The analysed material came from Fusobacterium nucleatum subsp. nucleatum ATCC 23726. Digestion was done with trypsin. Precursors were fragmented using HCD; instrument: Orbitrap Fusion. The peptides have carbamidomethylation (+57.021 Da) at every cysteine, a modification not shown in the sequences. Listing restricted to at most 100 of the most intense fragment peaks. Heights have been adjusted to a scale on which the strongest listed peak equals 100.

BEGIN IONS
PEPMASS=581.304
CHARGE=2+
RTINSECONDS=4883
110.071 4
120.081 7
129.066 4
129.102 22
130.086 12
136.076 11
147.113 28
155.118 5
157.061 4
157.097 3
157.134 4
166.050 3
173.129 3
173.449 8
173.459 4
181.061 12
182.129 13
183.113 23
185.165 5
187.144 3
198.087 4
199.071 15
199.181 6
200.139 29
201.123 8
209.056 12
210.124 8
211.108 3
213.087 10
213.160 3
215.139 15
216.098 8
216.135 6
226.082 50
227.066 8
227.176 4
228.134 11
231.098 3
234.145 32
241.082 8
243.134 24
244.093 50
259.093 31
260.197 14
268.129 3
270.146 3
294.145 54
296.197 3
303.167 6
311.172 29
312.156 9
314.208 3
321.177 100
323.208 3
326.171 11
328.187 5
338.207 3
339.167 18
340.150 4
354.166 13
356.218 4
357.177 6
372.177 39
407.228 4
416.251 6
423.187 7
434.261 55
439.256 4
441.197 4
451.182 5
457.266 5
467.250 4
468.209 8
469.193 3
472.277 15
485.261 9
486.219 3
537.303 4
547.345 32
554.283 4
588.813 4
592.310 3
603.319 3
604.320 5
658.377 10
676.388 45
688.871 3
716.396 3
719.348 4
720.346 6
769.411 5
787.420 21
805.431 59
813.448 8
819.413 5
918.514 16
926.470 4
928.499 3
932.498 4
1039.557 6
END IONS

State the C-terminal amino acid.
Lysine, written K.

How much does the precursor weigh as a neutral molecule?
1160.593 Da [(m/z − 1.00728) × 2].

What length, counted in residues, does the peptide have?
10 amino acid residues.

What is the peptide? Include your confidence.
ENIEEIISSK
Certainty: very strong, 99%

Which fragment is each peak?
y3 321.177 | y7 805.431 | y4 434.261 | b2-H2O 226.082 | b2 244.093 | y6 676.388 | internal-IEE 372.177 | y5 547.345 | y2 234.145 | internal-EE 259.093 | internal-NI-CO 200.139 | y1 147.113 | internal-IE 243.134 | internal-IS-H2O 183.113 | y1-H2O 129.102 | y7-H2O 787.420 | b3-H2O 339.167 | y8 918.514 | internal-IE-CO 215.139 | internal-IEE-H2O 354.166 | y1-NH3 130.086 | internal-NI 228.134 | y6-H2O 658.377 | internal-IEEI 485.261 | b4-H2O 468.209 | a2 216.098 | b2-NH3 227.066 | internal-IS 201.123 | internal-EE-H2O 241.082 | y3-H2O 303.167 | y2-H2O 216.135 | internal-II-CO 199.181 | y4-H2O 416.251 | b3 357.177 | internal-II 227.176 | internal-EII 356.218 | b3-NH3 340.150 | internal-IS-CO 173.129 | internal-IIS 314.208 | internal-EE-CO 231.098 | internal-IIS-H2O 296.197 | b4-NH3 469.193 | internal-EII-H2O 338.207 | b4 486.219

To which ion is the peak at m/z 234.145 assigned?
m/z 234.145 = y2; the last 2 residues (SK), charge 1+.